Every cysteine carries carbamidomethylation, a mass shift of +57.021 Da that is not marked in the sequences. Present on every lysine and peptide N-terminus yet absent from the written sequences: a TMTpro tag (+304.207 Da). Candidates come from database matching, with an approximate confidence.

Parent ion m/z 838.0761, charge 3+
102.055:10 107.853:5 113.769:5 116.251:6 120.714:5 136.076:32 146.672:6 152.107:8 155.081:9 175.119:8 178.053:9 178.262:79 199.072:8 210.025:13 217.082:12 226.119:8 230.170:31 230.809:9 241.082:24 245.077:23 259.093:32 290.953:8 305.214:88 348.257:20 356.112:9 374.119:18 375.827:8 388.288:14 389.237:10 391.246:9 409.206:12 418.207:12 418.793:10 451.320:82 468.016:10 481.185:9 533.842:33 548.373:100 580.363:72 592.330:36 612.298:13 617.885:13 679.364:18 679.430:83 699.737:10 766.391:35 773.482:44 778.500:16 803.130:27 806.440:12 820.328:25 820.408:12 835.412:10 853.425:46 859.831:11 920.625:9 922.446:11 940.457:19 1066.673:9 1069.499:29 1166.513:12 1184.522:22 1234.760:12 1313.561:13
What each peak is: y1 at 451.32; y2 at 580.36; y3 at 679.43; y4 at 778.50; b3 at 592.33; b4 at 679.36; b5 at 766.39; b6 at 853.43; b7 at 940.46; b8 at 1069.50; b9 at 1184.52; b10 at 1313.56; b6-18 at 835.41; b7-18 at 922.45; b9-18 at 1166.51; int EDE-18 at 356.11; int EDE at 374.12; imm E at 102.06; imm Y at 136.08; whole tag at 305.21
Likeliest peptide: TADSSSSEDEEEYVVEK (prob. 99%)
Modified residues: only the fixed ones
Monoisotopic mass: 2511.1997 Da
Precursor mass error: +2.7 ppm
Cleavages seen: 12 of 16
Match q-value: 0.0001
Protein: Chromobox protein homolog 5 (Cbx5, Q61686)
Residues: 8-24
Taxon: Mus musculus
Stretches of unproven order: T1-D3, E11-Y13

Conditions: The sample derives from Mus musculus. For digestion, trypsin was used. Spectra were acquired by HCD fragmentation; the instrument was Orbitrap Fusion Lumos.